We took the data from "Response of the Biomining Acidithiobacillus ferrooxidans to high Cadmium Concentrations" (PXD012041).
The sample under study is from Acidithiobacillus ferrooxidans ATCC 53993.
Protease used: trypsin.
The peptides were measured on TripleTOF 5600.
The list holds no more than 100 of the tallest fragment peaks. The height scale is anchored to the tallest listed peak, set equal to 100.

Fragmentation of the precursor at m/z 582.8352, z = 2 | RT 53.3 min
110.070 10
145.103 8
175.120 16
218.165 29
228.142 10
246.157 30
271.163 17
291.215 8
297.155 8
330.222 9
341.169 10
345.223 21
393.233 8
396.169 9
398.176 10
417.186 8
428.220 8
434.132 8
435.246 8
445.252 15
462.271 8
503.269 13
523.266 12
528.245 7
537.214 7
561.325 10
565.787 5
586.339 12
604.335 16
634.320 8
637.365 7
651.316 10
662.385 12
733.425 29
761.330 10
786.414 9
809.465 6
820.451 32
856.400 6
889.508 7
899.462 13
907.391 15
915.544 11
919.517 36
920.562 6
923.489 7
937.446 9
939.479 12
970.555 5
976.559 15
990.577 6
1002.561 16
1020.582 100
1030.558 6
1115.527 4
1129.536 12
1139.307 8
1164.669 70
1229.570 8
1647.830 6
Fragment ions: 175.120 is y1 | 462.271 is y4 | 561.325 is y5 | 662.385 is y6 | 733.425 is y7 | 820.451 is y8 | 919.517 is y9 | 246.157 is b1 | 345.223 is b2 | 604.335 is b5 | 990.577 is b9 | 586.339 is b5-H2O | 218.165 is a1 | 1164.669 is precursor
First choice: [iTRAQ4plex]-TVSATVSSIR
Estimated probability: 99%
Alternative assignments: none in contention
Molecular formula: C46[13C]3H89N14[15N]O17
Calculated mass: 1163.6632 Da
Mass error: -6.3 ppm
Bond coverage: 7 of 9
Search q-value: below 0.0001
Source protein: Multifunctional fusion protein (cysC, A0A2W1K2H3)
Taxon: Acidithiobacillus ferrooxidans
Measured neutral mass: 1163.656 Da
Residues whose order the peaks leave open: S7-I9